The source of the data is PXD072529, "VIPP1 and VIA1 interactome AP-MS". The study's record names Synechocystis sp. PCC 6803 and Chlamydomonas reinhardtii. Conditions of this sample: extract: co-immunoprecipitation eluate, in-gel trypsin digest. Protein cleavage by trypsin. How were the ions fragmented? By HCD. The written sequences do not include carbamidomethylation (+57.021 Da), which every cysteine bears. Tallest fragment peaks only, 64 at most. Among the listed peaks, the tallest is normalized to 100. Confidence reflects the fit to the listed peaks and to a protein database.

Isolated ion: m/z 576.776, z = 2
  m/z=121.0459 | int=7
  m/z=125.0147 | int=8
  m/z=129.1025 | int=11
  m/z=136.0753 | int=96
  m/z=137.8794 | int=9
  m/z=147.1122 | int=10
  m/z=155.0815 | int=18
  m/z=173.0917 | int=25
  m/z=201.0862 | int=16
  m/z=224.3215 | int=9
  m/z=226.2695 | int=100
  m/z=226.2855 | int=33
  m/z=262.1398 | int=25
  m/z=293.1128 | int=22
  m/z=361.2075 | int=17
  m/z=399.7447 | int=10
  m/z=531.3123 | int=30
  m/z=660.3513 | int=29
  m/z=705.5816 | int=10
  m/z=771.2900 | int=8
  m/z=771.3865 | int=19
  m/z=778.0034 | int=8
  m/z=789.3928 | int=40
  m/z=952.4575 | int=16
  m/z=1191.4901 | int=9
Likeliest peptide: EAYEEGLVDK (high)
Mods: none | Elemental formula: C50H77N11O20 | Monoisotopic mass: 1151.5346 Da | Share of listed intensity explained: 61% | Source protein: ATP-dependent Clp protease proteolytic subunit (CHLRE_14g619100v5, A0A2K3CXW8) | Residues: 365-374 | Species: Chlamydomonas reinhardtii | Measured neutral mass: 1151.537 Da
Peak identities:
ion	m/z
Y immonium	136.08
y7	789.39
y5	531.31
y6	660.35
a2	173.09
y2	262.14
int YE	293.11
y7-H2O	771.39
y3	361.21
b2	201.09
y8	952.46
y1-H2O	129.10
y1	147.11